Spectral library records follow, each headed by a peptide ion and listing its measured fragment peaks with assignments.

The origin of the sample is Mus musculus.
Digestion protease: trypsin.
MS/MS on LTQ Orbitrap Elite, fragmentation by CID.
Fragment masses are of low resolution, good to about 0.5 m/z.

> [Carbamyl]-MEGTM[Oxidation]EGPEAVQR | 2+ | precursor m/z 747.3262
(737.8 100.0) (parent-H2O++)
(660.5 96.9) (y12++)
(729.1 71.5)
(724.9 69.1)
(756.4 61.3) (y7+)
(1190.5 59.4) (y11+)
(651.5 44.0)
(473.3 42.3) (y4+)
(699.4 38.9) (y6+)
(595.9 34.9) (y11++)
(303.1 30.9) (y2+)
(885.4 29.9) (y8+)
(682.4 29.4) (y6-NH3+)
(402.2 29.2) (y3+)
(701.1 26.5)
(639.5 26.0)
(1091.5 25.3)
(586.8 25.2)
(1191.5 25.1)
(564.2 21.6)
(590.2 21.3)
(1020.5 19.9)
(794.3 19.4)
(719.2 17.6)
(716.7 17.5)
(683.4 16.2) (y6-NH3+ iso1)
(714.7 14.9)
(720.5 13.9)
(587.6 13.6)
(641.0 13.6)
(757.4 13.0) (y7+ iso1)
(1318.7 12.7)
(718.3 12.6)
(1032.5 12.1) (y9+)
(715.7 12.1)
(443.2 11.9) (y8++)
(694.4 11.9)
(712.0 11.6)
(710.1 11.5)
(730.4 10.9)
(926.5 10.8)
(711.2 10.2)
(704.4 10.0)
(886.5 9.7) (y8+ iso1)
(976.6 9.5)
(642.3 9.0)
(847.3 9.0)
(372.1 8.9)
(674.0 8.8)
(685.3 8.7)
(927.6 8.1)
(1092.6 8.1)
(474.2 8.0) (y4+ iso1)
(621.2 7.7)
(1021.5 7.5)
(731.6 7.4)
(461.1 7.4)
(501.2 7.3)
(608.2 7.3)
(1172.5 7.2) (y11-H2O+)
(681.5 7.1)
(567.3 7.0) (y10++)
(1319.9 6.9)
(713.3 6.6)
(735.3 6.3)
(686.1 6.2)
(1073.6 6.2)
(572.1 6.2)
(656.3 5.9)
(689.5 5.8)
(930.3 5.7)
(1033.5 5.5) (y9+ iso1)
(565.4 5.5)
(1173.7 5.5) (y11-H2O+ iso1)
(1002.4 5.4)
(603.3 5.4)
(638.9 5.4)
(702.4 5.3)
(709.3 5.3)
(668.0 5.3)
(371.1 5.2)
(918.4 5.2)
(892.9 5.1)
(690.3 5.1)
(1114.5 5.1)
(776.3 5.1)
(795.2 5.1) (b7+)
(706.3 5.0)
(732.5 5.0)
(594.0 5.0)
(546.4 4.9)
(700.2 4.9) (y6+ iso1)
(707.2 4.8)
(705.5 4.7)
(950.9 4.6)
(545.3 4.6)
(557.9 4.6)
(417.2 4.6)
(925.6 4.5)
(703.4 4.5)
Conf.: 0.85

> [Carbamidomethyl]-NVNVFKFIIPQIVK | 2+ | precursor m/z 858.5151
(841.1 100.0)
(837.3 95.3)
(584.4 83.2) (y5+)
(957.7 80.0) (y8+)
(849.3 77.2)
(846.6 74.9)
(848.5 71.3)
(811.0 66.4)
(1132.9 65.1) (b9+)
(933.8 64.3)
(1232.9 59.5) (y10+)
(585.5 58.8)
(832.4 58.4)
(821.9 54.6)
(823.2 54.3)
(484.2 51.5) (b4+)
(906.7 49.4) (b7+)
(831.2 47.9)
(836.4 47.4)
(838.0 47.3)
(697.7 47.2) (y6+)
(839.9 44.7)
(824.5 42.1)
(816.4 40.6)
(814.0 40.2)
(1085.8 40.1) (y9+)
(723.7 40.1) (y12++)
(1029.8 39.9)
(958.9 39.7)
(830.6 39.4)
(1078.7 39.4)
(932.7 36.9)
(1053.2 36.1)
(1031.9 35.8)
(974.5 35.0)
(773.4 34.9) (y13++)
(737.1 33.2)
(843.5 33.2)
(1099.1 32.7)
(895.8 32.2)
(833.8 32.0)
(973.5 32.0)
(815.5 31.8)
(1090.5 31.0)
(702.9 30.6)
(938.5 30.3)
(778.6 30.1)
(978.5 30.1)
(817.2 29.9)
(842.5 29.7)
(996.4 29.5)
(780.7 29.3)
(844.5 28.8)
(1570.3 28.5)
(825.6 27.7)
(1139.6 26.3)
(660.5 26.0)
(793.1 25.9)
(1086.8 25.9) (y9+ iso1)
(1176.4 25.8)
(1119.1 25.7)
(1447.1 25.6)
(636.4 25.2)
(1133.8 25.0) (b9+ iso1)
(920.2 25.0)
(802.0 24.2)
(733.0 24.0)
(592.6 24.0)
(705.8 23.4)
(1009.8 23.3)
(793.8 22.9)
(1064.3 22.7)
(1115.9 22.7)
(769.5 22.2)
(1067.3 22.2)
(1087.7 22.1)
(1050.8 21.8)
(924.5 21.2)
(696.8 21.0)
(820.7 21.0)
(704.4 20.9)
(1006.8 20.9)
(828.6 20.6)
(1011.5 20.6)
(1082.9 20.5)
(962.2 20.4)
(942.2 20.2)
(1020.6 20.2)
(809.3 20.1)
(243.1 20.1) (a2+)
(705.0 20.0)
(488.9 19.9)
(983.4 19.9)
(796.1 19.7)
(931.5 19.7)
(715.2 19.7)
(1446.1 19.4) (y12+)
(760.2 19.4)
(1178.6 19.3)
(964.0 19.2)
Conf.: 0.85